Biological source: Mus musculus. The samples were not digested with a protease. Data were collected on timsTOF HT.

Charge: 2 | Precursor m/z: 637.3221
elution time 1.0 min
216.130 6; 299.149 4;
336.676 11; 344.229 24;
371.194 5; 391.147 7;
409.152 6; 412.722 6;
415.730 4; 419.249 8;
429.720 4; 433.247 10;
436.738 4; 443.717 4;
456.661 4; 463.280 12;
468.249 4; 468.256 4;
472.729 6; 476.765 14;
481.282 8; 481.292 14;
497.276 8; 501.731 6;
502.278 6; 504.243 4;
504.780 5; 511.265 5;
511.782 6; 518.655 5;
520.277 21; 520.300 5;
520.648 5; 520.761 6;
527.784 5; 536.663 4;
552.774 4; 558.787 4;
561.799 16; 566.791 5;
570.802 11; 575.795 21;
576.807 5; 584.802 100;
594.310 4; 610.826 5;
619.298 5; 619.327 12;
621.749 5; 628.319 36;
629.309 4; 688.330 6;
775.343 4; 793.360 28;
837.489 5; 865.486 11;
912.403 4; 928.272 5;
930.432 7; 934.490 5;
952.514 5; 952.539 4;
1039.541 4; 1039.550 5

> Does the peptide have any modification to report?
No, there is none to report.

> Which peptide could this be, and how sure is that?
{"KSKHPSSISSES": "confident"}

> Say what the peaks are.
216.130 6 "b2"; 299.149 4 "none";
336.676 11 "none"; 344.229 24 "b3";
371.194 5 "none"; 391.147 7 "y4-H2O";
409.152 6 "y4"; 412.722 6 "none";
415.730 4 "none"; 419.249 8 "none";
429.720 4 "none"; 433.247 10 "b8++";
436.738 4 "none"; 443.717 4 "none";
456.661 4 "none"; 463.280 12 "b4-H2O";
468.249 4 "b9-NH3++"; 468.256 4 "none";
472.729 6 "none"; 476.765 14 "b9++";
481.282 8 "none"; 481.292 14 "b4";
497.276 8 "none"; 501.731 6 "none";
502.278 6 "none"; 504.243 4 "none";
504.780 5 "none"; 511.265 5 "b10-H2O++";
511.782 6 "none"; 518.655 5 "none";
520.277 21 "b10++"; 520.300 5 "none";
520.648 5 "none"; 520.761 6 "y10-H2O++";
527.784 5 "none"; 536.663 4 "none";
552.774 4 "none"; 558.787 4 "none";
561.799 16 "none"; 566.791 5 "none";
570.802 11 "none"; 575.795 21 "b11-H2O++";
576.807 5 "none"; 584.802 100 "b11++";
594.310 4 "none"; 610.826 5 "none";
619.298 5 "none"; 619.327 12 "none";
621.749 5 "none"; 628.319 36 "precursor-H2O++";
629.309 4 "none"; 688.330 6 "none";
775.343 4 "y8-H2O"; 793.360 28 "y8";
837.489 5 "a8"; 865.486 11 "b8";
912.403 4 "y9-H2O"; 928.272 5 "none";
930.432 7 "y9"; 934.490 5 "none";
952.514 5 "b9"; 952.539 4 "none";
1039.541 4 "none"; 1039.550 5 "b10"